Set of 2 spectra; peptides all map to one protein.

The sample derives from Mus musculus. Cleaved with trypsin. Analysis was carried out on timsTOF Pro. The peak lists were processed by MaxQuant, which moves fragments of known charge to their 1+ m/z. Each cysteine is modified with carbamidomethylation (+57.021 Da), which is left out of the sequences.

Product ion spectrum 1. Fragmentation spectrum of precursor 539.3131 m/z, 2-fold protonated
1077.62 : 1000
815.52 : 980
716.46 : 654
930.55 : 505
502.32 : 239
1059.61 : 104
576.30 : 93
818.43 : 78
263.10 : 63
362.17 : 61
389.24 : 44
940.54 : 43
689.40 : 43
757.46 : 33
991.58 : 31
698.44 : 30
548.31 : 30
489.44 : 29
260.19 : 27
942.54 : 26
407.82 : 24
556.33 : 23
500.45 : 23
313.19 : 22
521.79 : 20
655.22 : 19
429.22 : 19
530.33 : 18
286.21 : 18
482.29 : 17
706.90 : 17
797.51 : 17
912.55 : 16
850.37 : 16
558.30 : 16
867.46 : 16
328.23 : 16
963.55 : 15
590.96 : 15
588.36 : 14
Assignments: 260.19 -> y2; 389.24 -> y3; 502.32 -> y4; 716.46 -> y5; 815.52 -> y6; 930.55 -> y7; 263.10 -> b2; 362.17 -> b3; 576.30 -> b4; 818.43 -> b6; 698.44 -> y5-H2O; 797.51 -> y6-H2O; 912.55 -> y7-H2O; 558.30 -> b4-H2O; 548.31 -> a4; 1077.62 -> precursor; 328.23 -> int K(+86.04)I; 556.33 -> int VK(+86.04)IE
Proposed peptides:
  FDVK(+86.04)IEIK (prob. 0.90)

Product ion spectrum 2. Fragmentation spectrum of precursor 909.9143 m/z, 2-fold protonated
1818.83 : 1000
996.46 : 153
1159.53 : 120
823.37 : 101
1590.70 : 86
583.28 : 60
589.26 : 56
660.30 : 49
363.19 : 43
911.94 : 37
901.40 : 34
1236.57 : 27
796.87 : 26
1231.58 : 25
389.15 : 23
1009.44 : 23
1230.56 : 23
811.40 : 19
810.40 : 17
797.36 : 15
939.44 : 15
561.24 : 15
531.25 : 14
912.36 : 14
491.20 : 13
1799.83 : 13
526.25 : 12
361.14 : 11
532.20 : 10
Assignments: 363.19 -> y3; 526.25 -> y4; 583.28 -> y5; 810.40 -> y7; 939.44 -> y8; 996.46 -> y9; 1159.53 -> y10; 1230.56 -> y11; 1590.70 -> y13; 389.15 -> b3; 589.26 -> b4; 660.30 -> b5; 823.37 -> b6; 1009.44 -> b8; 1236.57 -> b10; 901.40 -> precursor-NH3^2; 1818.83 -> precursor; 561.24 -> int ECK(+72.02)A
Proposed peptides:
  VECK(+72.02)AYGENIGYSEK (prob. 0.90)

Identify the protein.
Sodium/potassium-transporting ATPase subunit beta-1 (Atp1b1, P14094).

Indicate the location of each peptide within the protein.
VECKAYGENIGYSEK (275-289), FDVKIEIK (296-303).

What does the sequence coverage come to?
They cover 23 of 304 residues (8%).